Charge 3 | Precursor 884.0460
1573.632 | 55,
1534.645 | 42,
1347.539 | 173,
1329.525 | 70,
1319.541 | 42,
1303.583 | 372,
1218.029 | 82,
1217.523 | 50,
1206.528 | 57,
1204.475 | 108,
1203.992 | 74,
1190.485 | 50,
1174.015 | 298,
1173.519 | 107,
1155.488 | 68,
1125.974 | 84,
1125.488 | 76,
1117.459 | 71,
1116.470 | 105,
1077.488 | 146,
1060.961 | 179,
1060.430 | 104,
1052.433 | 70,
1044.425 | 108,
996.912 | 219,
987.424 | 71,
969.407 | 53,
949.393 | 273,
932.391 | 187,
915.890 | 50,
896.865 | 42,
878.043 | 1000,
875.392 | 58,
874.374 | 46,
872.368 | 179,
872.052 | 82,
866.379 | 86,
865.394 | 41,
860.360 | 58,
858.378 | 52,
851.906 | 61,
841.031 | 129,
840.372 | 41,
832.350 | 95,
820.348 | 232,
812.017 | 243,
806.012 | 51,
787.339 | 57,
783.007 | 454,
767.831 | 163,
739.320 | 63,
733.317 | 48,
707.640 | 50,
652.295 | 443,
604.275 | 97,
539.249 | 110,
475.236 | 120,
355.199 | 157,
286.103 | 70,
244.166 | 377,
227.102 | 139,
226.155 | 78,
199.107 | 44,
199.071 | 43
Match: ESSPEKEAEEGC[Propionamide]PEKESEEGC[Propionamide]PK
Confidence: 99%
Precursor error: +3.9 ppm
Share of listed intensity explained: 83%
Protein match: 17S U2 SnRNP complex component HTATSF1 (HTATSF1, O43719)
Species: Homo sapiens
Neutral mass: 2649.116 Da
Explained peaks: 199.071 b2-H2O; 199.107 internal PE-CO; 226.155 y2-H2O; 227.102 internal PE; 244.166 y2; 286.103 b3-H2O; 355.199 internal PEK; 475.236 y4; 539.249 y9++; 604.275 y5; 652.295 y11++; 733.317 y6; 739.320 y12++; 767.831 y13++; 783.007 y20+++; 787.339 b7; 812.017 y21+++; 820.348 y7; 832.350 y14++; 840.372 b8-H2O; 841.031 y22+++; 858.378 b8; 878.043 prec-H2O+++; 896.865 y15++; 915.890 b16++; 932.391 y16++; 949.393 y8; 969.407 b9-H2O; 987.424 b9; 996.912 y17++; 1060.961 y18++; 1077.488 y9; 1116.470 b10; 1125.488 y19++; 1155.488 b11-H2O; 1174.015 y20++; 1203.992 b21++; 1206.528 y10; 1217.523 y21++; 1218.029 y21++ isotope; 1303.583 y11; 1319.541 a12; 1329.525 b12-H2O; 1347.539 b12; 1534.645 y13; 1573.632 b14

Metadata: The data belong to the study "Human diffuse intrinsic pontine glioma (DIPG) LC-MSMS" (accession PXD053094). Organism of origin: Homo sapiens. Sample details: material: anti-Flag immunoprecipitate from whole-cell lysate; extract: Flag affinity pull-down, SDS-PAGE gel bands. Cleavage enzyme: trypsin. The peptide ions were fragmented by HCD; the mass spectrometer was Q Exactive HF.